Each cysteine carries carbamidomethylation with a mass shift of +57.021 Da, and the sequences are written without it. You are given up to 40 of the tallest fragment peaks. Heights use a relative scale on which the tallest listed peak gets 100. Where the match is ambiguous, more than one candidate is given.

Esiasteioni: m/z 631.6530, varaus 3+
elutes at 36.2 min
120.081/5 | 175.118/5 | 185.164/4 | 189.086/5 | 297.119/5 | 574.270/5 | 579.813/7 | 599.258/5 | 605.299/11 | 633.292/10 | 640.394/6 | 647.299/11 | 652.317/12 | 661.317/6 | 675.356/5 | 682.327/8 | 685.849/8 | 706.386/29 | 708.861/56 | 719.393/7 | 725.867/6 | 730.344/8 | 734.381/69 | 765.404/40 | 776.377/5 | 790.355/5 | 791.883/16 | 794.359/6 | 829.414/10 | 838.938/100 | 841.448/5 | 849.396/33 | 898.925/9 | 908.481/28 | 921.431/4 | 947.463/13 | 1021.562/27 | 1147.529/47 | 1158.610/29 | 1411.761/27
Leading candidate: SEFLLRPENW(+31.99)SVVER
Probability correct: 80%
Neutral mass: 1891.937 Da
Fragment annotation: 120.081 immonium F, 175.118 y1, 189.086 a2, 574.270 y9(2+), 652.317 y10(2+), 708.861 y11(2+), 765.404 y12(2+), 838.938 y13(2+), 921.431 y7, 1147.529 y9

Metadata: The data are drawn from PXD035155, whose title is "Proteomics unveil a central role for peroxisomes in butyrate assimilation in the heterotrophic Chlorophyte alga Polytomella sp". The sample was obtained from Polytomella sp. SAG 198.80. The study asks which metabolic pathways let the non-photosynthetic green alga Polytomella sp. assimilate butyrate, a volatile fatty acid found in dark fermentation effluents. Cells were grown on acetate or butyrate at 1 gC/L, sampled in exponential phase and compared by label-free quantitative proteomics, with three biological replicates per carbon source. Recorded for this sample: strain: SAG 198.80; material: cells; medium: HBP medium with butyrate (1 gC/L); time: exponential growth phase. Protein cleavage by trypsin. For these measurements the instrument was Q Exactive HF.